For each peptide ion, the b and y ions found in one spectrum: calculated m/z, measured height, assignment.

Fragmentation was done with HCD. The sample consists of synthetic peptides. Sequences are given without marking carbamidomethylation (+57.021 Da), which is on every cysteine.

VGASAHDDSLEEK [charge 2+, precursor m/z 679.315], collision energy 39
147.11;100% y1
157.10;99% b2
228.13;25% b3
276.16;68% y2
315.17;4% b4
386.20;6% b5
405.20;25% y3
486.72;52% y8^2+
518.28;11% y4
522.24;20% y9^2+
523.26;24% b6
565.75;15% y10^2+
601.27;4% y11^2+
605.31;38% y5
629.78;20% y12^2+
638.29;23% b7
720.34;30% y6
753.32;24% b8
835.37;59% y7
840.35;45% b9
953.43;18% b10
972.43;48% y8
1043.46;11% y9
1082.47;23% b11
1130.50;10% y10
1201.53;3% y11
1258.55;6% y12

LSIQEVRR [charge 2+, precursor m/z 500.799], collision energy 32
175.12;100% y1
201.12;24% b2
344.20;9% y5^2+
400.74;31% y6^2+
430.29;14% y3
444.26;45% y7^2+
559.33;15% y4
670.38;52% b6
687.39;22% y5
800.47;6% y6
826.48;24% b7
887.51;8% y7

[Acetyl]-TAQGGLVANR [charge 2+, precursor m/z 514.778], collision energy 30
175.12;8% y1
215.10;2% b2
289.16;8% y2
343.16;8% b3
360.20;31% y3
400.18;11% b4
407.73;3% y8^2+
443.25;2% y9^2+
457.20;17% b5
459.27;31% y4
570.29;5% b6
572.35;10% y5
629.37;26% y6
669.36;4% b7
686.39;100% y7
814.45;15% y8
885.49;2% y9

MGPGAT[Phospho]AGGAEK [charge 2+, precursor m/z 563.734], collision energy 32
147.11;13% y1
189.07;8% b2
276.16;3% y2
286.12;4% b3
343.14;3% b4
347.19;2% y3
404.21;4% y4
414.18;4% b5
461.24;17% y5
469.70;100% y10^2+
498.21;32% y11^2+
532.27;27% y6
713.29;3% y7
784.32;3% y8
841.35;17% y9
938.40;7% y10
995.42;8% y11

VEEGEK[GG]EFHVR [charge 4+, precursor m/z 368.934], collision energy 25
175.12;11% y1
206.13;10% y3^2+
229.12;28% b2
274.19;17% y2
279.66;21% y4^2+
344.18;8% y5^2+
353.52;19% y7^3+
358.16;1% b3
372.52;10% y8^3+
411.25;27% y3
415.54;2% y9^3+
433.54;100% b10^3+
465.25;18% y6^2+
529.77;30% y7^2+
558.28;41% y8^2+
622.80;5% y9^2+
649.80;10% b10^2+
687.36;15% y5

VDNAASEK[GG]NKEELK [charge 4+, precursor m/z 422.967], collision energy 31
147.11;28% y1
215.10;16% b2
260.20;34% y2
329.15;31% b3
380.71;4% y6^2+
389.24;7% y3
400.18;30% b4
471.22;3% b5
501.78;25% y7^2+
518.28;10% y4
566.30;14% y8^2+
609.82;100% y9^2+
645.34;38% y10^2+
680.86;29% y11^2+
760.42;13% y6
1002.56;5% y7

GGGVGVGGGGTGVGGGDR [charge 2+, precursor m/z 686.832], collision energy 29
172.07;2% b3
175.12;2% y1
271.14;7% b4
328.16;14% b5
404.19;2% y4
427.23;8% b6
461.21;10% y5
473.72;3% y12^2+
484.25;2% b7
523.25;4% y13^2+
551.77;8% y14^2+
560.28;2% y6
601.30;3% y15^2+
617.30;7% y7
629.81;2% y16^2+
718.35;3% y8
775.37;5% y9
832.39;9% y10
889.41;21% y11
912.45;1% b13
946.43;100% y12
1045.50;11% y13
1102.52;32% y14

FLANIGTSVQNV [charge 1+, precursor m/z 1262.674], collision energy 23
360.19;13% y3
446.24;11% b4
559.32;21% b5
647.34;15% y6
704.36;100% y7
717.39;23% b7
804.43;22% b8
817.44;37% y8
903.49;54% b9
931.48;30% y9
1002.52;28% y10
1031.55;66% b10
1145.59;57% b11

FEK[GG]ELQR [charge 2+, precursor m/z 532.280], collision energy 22
175.12;42% y1
277.12;51% b2
303.18;23% y2
394.22;84% y5^2+
416.26;26% y3
458.75;31% y6^2+
519.26;33% b3
545.30;64% y4
648.30;13% b4
761.38;20% b5
787.44;100% y5
889.44;29% b6